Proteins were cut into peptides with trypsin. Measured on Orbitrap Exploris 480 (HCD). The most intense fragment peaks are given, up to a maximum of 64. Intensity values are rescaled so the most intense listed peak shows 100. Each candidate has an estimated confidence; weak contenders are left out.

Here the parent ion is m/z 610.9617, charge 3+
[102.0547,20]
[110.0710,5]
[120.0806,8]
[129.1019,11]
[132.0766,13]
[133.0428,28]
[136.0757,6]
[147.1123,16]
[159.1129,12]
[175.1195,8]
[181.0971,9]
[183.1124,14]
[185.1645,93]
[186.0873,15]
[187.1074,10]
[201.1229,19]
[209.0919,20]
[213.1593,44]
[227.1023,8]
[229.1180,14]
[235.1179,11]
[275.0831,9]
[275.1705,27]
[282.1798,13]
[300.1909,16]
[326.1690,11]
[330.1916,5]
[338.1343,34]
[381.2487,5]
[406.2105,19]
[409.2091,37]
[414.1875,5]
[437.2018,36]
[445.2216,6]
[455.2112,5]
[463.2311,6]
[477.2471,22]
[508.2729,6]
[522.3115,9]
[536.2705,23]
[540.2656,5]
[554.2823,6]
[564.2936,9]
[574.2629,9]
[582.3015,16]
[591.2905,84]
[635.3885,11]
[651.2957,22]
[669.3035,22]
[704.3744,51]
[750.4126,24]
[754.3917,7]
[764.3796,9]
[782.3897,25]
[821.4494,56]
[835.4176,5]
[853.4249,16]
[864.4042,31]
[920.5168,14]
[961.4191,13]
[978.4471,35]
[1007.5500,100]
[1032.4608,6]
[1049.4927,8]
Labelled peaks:
mz,ion
147.1123,y1
275.1705,y3
406.2105,y4
477.2471,y5
591.2905,y6
704.3744,y7
864.4042,y8
978.4471,y9
1049.4927,y10
227.1023,b2
455.2112,b4
554.2823,b5
669.3035,b6
782.3897,b7
853.4249,b8
129.1019,y1-H2O
201.1229,y2-NH3
574.2629,y6-NH3
961.4191,y9-NH3
1032.4608,y10-NH3
209.0919,b2-H2O
338.1343,b3-H2O
437.2018,b4-H2O
536.2705,b5-H2O
651.2957,b6-H2O
764.3796,b7-H2O
835.4176,b8-H2O
102.0547,a1
754.3917,a7
186.0873,int AN
229.1180,int EV
326.1690,int PEV
540.2656,int PEVVD
133.0428,immonium C(cam)
Interpretation: EPEVVDLANC[Carbamidomethyl]LNAMGAK
Certainty: 99%
Alternatives: none
PTMs: carbamidomethylation on C10
Chemical formula: C76H127N21O27S2
Mass error: -1.0 ppm
Cleavages seen: 13 of 16
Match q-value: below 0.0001
Stretches of unproven order: E1-P2, E3-V4, G15-A16
Apparently also in the isolation window: LVSVADLIAYR, 2+, precursor 610.35. Ions: y1 175.1195, b2 213.1593, b3 300.1909, y5 635.3885, y6 750.4126, y7 821.4494, y8 920.5168, y9 1007.5500